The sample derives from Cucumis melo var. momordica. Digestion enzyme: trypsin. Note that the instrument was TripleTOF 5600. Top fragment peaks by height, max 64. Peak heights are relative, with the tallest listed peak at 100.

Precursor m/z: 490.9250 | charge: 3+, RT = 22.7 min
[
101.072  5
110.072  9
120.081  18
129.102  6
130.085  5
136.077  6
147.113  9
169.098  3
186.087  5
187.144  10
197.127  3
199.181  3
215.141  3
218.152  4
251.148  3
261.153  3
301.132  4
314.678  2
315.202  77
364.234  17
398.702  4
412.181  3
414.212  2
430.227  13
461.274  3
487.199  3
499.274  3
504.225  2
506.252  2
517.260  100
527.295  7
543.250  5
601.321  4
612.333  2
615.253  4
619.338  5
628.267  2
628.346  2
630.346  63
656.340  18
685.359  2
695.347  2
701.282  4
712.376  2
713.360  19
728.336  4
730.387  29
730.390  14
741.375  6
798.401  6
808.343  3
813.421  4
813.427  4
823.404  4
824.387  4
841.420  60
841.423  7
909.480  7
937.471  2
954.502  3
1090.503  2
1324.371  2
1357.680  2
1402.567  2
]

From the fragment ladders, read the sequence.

The neutral mass of the precursor (m/z 490.9250, 3+) is 1469.753 Da.

y fragments, read from the C-terminus, starting with one water and one proton (19.018):
y1 147.113: +128.095 = K
y2 218.152: +71.039 = A
y3 315.202: +97.050 = P
y4 430.227: +115.025 = D
y5 517.260: +87.033 = S
y6 630.346: +113.086 = L/I
y ion 1357.680: +727.334 = an unread stretch
Last y -> MH+ (whole peptide): 113.08 = L/I

b ladder, starting at 1.007 for a proton, read from the N-terminus:
b ion 364.234: +363.227 = an unread stretch
b ion 527.295: +163.061 = Y
b ion 656.340: +129.045 = E
b ion 713.360: +57.020 = G
b ion 841.420: +128.060 = Q
b ion 954.502: +113.082 = L/I

Given the precursor mass, the b ion at 364.234 and the y ion at 1357.680 break bonds that are 250.15 apart: possibly H + L/I (order not shown)

Putting the steps together: L{250.15}YEGQLSDPAK. This is not a full sequence. Mass does not tell L from I, so L stands for either.

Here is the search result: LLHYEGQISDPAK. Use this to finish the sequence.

- LH: calculated 250.143, observed 250.15
The peptide's calculated mass is 1469.751 Da.

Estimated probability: 99%
Matched peaks: 147.113 y1, 218.152 y2, 315.202 y3, 430.227 y4, 517.260 y5, 630.346 y6, 1357.680 y12, 364.234 b3, 527.295 b4, 656.340 b5, 713.360 b6, 841.420 b7, 954.502 b8, 129.102 y1-H2O, 130.085 y1-NH3, 612.333 y6-H2O, 741.375 y7-NH3, 798.401 y8-NH3, 1090.503 y10-NH3, 695.347 b6-H2O, 823.404 b7-H2O, 824.387 b7-NH3, 937.471 b8-NH3, 199.181 a2, 628.346 a5, 813.421 a7, 169.098 PA internal, 186.087 GQ internal, 251.148 LH internal, 414.212 LHY internal, 101.072 imm Q, 110.072 imm H, 136.077 imm Y